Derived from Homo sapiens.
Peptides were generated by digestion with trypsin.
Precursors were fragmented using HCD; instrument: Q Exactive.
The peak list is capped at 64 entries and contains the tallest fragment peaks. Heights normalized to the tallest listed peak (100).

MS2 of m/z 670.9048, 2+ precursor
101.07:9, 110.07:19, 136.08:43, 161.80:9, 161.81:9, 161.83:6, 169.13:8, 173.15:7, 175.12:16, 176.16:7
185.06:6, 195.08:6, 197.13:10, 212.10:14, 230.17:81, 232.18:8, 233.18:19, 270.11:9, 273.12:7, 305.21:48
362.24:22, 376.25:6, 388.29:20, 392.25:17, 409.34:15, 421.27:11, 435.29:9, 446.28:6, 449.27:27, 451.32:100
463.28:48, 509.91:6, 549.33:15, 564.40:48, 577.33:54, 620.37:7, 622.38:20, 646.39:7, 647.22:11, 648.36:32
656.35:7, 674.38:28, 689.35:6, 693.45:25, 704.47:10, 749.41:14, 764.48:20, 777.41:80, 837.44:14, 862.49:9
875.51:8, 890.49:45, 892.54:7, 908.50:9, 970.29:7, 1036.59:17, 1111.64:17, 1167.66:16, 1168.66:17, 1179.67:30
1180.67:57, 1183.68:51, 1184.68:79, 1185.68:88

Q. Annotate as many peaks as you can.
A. imm. Q at 101.07; tag ion at 305.21; b1 at 362.24; a2 at 421.27; b2 at 449.27; y1 at 451.32; a3 at 549.33; y2 at 564.40; b3 at 577.33; a4 at 620.37; b4 at 648.36; y3 at 693.45; a5 at 749.41; y4 at 764.48; b5 at 777.41; a6 at 862.49; y5-NH3 at 875.51; b6 at 890.49; y5 at 892.54

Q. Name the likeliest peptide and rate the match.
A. [TMTpro]-GSQAELK[TMTpro] (99%)

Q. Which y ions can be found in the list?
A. y1, y2, y3, y4 and y5.